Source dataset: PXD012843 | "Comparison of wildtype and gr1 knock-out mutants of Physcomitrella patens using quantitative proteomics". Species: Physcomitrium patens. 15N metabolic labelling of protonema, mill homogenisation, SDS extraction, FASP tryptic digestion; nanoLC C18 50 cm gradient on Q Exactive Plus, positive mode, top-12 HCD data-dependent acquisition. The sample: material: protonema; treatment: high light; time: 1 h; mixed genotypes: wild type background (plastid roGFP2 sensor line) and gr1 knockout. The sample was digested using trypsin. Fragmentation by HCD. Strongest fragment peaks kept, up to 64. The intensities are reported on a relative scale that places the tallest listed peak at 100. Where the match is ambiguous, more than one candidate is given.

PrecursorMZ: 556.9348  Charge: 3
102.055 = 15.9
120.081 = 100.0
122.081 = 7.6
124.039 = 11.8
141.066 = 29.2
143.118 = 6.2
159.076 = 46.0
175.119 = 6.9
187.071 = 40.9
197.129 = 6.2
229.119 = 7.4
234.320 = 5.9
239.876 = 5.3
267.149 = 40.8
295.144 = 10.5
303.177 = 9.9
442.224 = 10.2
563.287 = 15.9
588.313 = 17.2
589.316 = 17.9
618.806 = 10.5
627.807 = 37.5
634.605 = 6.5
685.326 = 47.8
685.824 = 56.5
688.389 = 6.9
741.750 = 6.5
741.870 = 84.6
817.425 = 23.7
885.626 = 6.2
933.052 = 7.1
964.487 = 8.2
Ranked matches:
1. GELDELEREEFFR - 99%
Modified residues: none
Formula: C73H109N19O26
Share of listed intensity explained: 74%
Bond coverage: 6 of 12
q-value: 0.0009
Measured neutral mass: 1667.783 Da
Order taken from the database: G1-E2, L6-E7, R8-F12
Peak annotations:
- 175.119: y1+
- 442.224: y6++
- 563.287: y8++
- 627.807: y9++
- 685.326: y10++
- 741.870: y11++
- 187.071: b2+
- 618.806: y9-H2O++
- 159.076: a2+
- 229.119: internal LD
- 267.149: internal FF-CO
- 295.144: internal FF
- 102.055: Imm-E
- 120.081: Imm-F
- 685.824: y10++ M+1